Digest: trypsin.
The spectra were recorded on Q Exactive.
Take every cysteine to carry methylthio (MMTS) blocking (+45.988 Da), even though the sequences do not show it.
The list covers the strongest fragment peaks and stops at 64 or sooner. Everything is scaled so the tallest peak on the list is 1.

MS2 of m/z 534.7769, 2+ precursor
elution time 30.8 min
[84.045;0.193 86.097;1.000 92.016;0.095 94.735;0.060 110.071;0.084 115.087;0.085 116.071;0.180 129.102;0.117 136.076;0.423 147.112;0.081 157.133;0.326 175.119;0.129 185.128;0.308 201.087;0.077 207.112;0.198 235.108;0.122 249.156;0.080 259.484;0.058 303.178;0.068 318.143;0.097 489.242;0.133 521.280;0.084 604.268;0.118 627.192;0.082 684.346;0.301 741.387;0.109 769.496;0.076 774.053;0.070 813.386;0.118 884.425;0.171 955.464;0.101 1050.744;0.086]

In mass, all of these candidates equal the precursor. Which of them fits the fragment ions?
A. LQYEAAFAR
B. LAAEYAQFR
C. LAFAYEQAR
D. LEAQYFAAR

The answer is LAAEYAQFR, option B.

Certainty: very high
Ions assigned:
86.097: immonium L/I
136.076: immonium Y
157.133: a2
185.128: b2
684.346: y5
207.112: internal YA-CO
84.045: immonium E-H2O
884.425: y7
175.119: y1
235.108: internal YA
813.386: y6
955.464: y8
521.280: y4
201.087: internal AE